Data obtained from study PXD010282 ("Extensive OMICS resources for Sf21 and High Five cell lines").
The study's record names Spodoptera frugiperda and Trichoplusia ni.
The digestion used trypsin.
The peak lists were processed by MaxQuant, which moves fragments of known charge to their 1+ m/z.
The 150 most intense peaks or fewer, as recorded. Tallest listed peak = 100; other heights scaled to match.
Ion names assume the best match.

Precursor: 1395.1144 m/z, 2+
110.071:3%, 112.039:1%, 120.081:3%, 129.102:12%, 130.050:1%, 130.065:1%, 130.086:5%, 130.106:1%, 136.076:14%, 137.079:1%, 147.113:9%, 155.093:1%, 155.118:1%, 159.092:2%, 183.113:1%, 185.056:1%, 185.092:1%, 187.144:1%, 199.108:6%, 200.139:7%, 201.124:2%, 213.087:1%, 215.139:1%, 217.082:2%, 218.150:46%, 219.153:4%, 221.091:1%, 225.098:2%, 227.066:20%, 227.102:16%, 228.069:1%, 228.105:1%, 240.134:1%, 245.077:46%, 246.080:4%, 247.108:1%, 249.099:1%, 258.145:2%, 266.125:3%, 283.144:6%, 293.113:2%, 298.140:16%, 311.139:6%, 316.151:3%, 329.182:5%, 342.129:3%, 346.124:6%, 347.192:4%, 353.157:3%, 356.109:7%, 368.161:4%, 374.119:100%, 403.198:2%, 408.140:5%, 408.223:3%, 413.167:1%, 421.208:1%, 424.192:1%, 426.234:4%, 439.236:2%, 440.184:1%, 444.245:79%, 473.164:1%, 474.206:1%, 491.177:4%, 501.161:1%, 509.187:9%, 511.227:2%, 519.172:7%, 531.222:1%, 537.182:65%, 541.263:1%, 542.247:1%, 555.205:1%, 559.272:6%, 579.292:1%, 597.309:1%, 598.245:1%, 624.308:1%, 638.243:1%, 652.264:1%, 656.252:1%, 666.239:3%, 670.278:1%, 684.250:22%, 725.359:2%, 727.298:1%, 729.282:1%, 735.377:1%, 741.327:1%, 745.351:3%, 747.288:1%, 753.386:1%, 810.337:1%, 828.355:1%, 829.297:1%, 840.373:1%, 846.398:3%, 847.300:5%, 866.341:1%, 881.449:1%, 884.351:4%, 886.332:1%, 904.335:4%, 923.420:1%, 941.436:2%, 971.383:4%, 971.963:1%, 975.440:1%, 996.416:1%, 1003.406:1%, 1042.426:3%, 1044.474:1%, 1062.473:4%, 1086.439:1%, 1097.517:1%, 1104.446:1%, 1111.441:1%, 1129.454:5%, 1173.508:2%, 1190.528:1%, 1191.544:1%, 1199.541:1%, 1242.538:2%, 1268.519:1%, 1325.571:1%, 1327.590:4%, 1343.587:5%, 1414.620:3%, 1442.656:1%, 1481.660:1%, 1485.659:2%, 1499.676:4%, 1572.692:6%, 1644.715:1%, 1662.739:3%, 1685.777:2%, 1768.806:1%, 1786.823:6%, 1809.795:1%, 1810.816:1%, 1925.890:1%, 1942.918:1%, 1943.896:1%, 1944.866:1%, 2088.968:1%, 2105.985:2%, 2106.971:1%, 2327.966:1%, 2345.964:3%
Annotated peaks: 147.113 = y_1, 218.150 = y_2, 347.192 = y_3, 444.245 = y_4, 559.272 = y_5, 745.351 = y_6, 846.398 = y_7, 975.440 = y_8, 1062.473 = y_9, 1190.528 = y_10, 1327.590 = y_11, 1414.620 = y_12, 1485.659 = y_13, 1572.692 = y_14, 1685.777 = y_15, 1786.823 = y_16, 1942.918 = y_18, 971.963 = y_18++, 2105.985 = y_19, 130.050 = b_1, 245.077 = b_2, 374.119 = b_3, 537.182 = b_4, 684.250 = b_5, 904.335 = b_7, 1003.406 = b_8, 1104.446 = b_9, 2345.964 = b_20, 129.102 = y_1-H2O, 130.086 = y_1-NH3, 200.139 = y_2-H2O, 201.124 = y_2-NH3, 329.182 = y_3-H2O, 426.234 = y_4-H2O, 541.263 = y_5-H2O, 542.247 = y_5-NH3, 1768.806 = y_16-H2O, 1925.890 = y_18-NH3, 227.066 = b_2-H2O, 356.109 = b_3-H2O, 519.172 = b_4-H2O, 666.239 = b_5-H2O, 829.297 = b_6-H2O, 886.332 = b_7-H2O, 1086.439 = b_9-H2O, 2327.966 = b_20-H2O, 217.082 = a_2, 346.124 = a_3, 509.187 = a_4, 656.252 = a_5, 185.092 = internal DP-CO, 187.144 = internal TL-CO, 199.108 = internal PE-CO, 213.087 = internal DP, 215.139 = internal TL, 221.091 = internal YG, 225.098 = internal SH, 227.102 = internal PE, 240.134 = internal GVT-H2O, 258.145 = internal GVT, 266.125 = internal HQ, 283.144 = internal YF-CO, 293.113 = internal EY, 298.140 = internal PEA, 311.139 = internal YF, 342.129 = internal DPE, 353.157 = internal SHQ, 368.161 = internal FYG, 408.140 = internal DEY, 413.167 = internal DPEA, 421.208 = internal YGVT, 424.192 = internal ASHQ, 440.184 = internal EYF, 474.206 = internal YFY, 531.222 = internal YFYG, 555.205 = internal DEYF, 110.071 = immonium H, 120.081 = immonium F, 136.076 = immonium Y, 159.092 = immonium W, 137.079 = immonium Y M+1, 219.153 = y_2 M+1, 228.069 = b_2-H2O M+1, 228.105 = internal PE M+1, 246.080 = b_2 M+1, 2106.971 = y_19 M+1
Assignment: (+42.01)-SDEYFYGVTLSASHQSETWDPEAK [confident, 99%]
PTMs: acetylation on the N-terminus
Theoretical neutral mass: 2788.2140 Da
Matched intensity: 88%
Bonds covered: 23 of 23
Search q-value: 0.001